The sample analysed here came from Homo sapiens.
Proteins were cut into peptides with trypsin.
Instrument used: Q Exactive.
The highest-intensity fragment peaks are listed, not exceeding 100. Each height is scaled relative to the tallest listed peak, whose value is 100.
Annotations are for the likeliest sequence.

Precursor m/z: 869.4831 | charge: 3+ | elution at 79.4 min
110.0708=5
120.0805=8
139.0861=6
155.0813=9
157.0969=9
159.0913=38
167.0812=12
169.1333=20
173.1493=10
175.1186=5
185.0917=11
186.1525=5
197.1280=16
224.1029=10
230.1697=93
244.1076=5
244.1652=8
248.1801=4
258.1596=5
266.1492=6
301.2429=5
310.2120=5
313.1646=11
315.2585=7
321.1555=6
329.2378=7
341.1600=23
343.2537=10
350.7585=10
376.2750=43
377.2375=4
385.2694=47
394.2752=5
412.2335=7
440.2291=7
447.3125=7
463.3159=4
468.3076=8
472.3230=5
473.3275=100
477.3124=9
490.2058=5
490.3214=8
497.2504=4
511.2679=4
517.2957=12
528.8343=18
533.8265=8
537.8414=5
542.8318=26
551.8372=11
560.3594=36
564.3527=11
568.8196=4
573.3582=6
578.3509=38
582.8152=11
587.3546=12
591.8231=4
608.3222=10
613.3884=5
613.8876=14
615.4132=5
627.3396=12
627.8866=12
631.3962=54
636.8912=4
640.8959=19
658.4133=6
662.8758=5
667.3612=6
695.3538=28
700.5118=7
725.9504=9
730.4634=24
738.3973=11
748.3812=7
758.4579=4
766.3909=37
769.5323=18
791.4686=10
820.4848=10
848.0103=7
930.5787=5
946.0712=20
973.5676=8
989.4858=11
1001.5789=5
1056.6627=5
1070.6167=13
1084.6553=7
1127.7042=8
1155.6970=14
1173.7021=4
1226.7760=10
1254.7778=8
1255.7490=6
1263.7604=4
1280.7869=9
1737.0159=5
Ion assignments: 155.0813 -> internal PG | 157.0969 -> internal PS-CO | 159.0913 -> immonium W | 167.0812 -> internal PS-H2O | 169.1333 -> internal VP-CO | 185.0917 -> internal PS | 197.1280 -> internal VP | 230.1697 -> intact tag | 244.1076 -> internal GW | 315.2585 -> a1 | 341.1600 -> internal PGW | 343.2537 -> b1 | 350.7585 -> b2(2+) | 376.2750 -> y1 | 385.2694 -> b3-H3PO4(2+) | 440.2291 -> internal PGWV | 473.3275 -> y2 | 477.3124 -> b5-H3PO4(2+) | 511.2679 -> internal PGWVA | 517.2957 -> b5-H2O(2+) | 542.8318 -> b6-H3PO4(2+) | 560.3594 -> y3 | 578.3509 -> b7-H3PO4(2+) | 582.8152 -> b6-H2O(2+) | 591.8231 -> b6(2+) | 613.3884 -> y4-H2O | 627.3396 -> b7(2+) | 627.8866 -> b8-H3PO4(2+) | 631.3962 -> y4 | 700.5118 -> b2 | 730.4634 -> y5 | 769.5323 -> b3-H3PO4 | 973.5676 -> y7 | 1070.6167 -> y8 | 1084.6553 -> b6-H3PO4 | 1155.6970 -> b7-H3PO4
What it could be: {"(+229.16)-LK(+229.16)S(+79.97)PSMAVPSPGWVASPK(+229.16)": "95%"}
PTMs: a TMT 6/10/11-plex tag on the N-terminus, a TMT 6/10/11-plex tag on K2, phosphorylation on S3 and a TMT 6/10/11-plex tag on K18 | Calculated mass: 2605.4312 Da | Explained intensity: 59% | Cleavages seen: 11 of 17 | Protein: B-cell CLL/lymphoma 9-like protein (BCL9L, Q86UU0) | Position in protein: 995-1012 | Order not shown by the fragments: S3-M6, V8-S10, G12-W13